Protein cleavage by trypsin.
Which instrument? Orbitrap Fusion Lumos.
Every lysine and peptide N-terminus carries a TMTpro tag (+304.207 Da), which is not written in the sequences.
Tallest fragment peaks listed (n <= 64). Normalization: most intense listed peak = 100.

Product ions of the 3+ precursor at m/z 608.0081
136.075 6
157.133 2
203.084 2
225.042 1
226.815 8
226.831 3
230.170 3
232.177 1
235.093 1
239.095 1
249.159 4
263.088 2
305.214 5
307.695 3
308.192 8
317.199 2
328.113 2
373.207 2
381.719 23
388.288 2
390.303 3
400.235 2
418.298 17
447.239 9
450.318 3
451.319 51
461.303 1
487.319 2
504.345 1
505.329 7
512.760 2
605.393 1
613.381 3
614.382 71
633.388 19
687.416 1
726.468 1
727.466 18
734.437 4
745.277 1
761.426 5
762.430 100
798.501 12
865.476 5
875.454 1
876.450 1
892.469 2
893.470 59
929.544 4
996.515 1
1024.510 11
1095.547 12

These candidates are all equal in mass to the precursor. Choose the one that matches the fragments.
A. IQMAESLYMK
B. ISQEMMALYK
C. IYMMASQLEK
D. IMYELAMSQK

Select B (ISQEMMALYK).

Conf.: almost certain
Peak assignments: 136.075 is imm(Y), 203.084 is internal-MA, 235.093 is internal-MM-CO, 263.088 is internal-MM, 305.214 is cleaved tag, 307.695 is y2++, 390.303 is a1, 418.298 is b1, 451.319 is y1, 487.319 is b2-H2O, 505.329 is b2, 605.393 is a3, 614.382 is y2, 633.388 is b3, 727.466 is y3, 734.437 is a4, 762.430 is b4, 798.501 is y4, 865.476 is a5, 875.454 is b5-H2O, 876.450 is b5-NH3, 893.470 is b5, 929.544 is y5, 996.515 is a6, 1024.510 is b6, 1095.547 is b7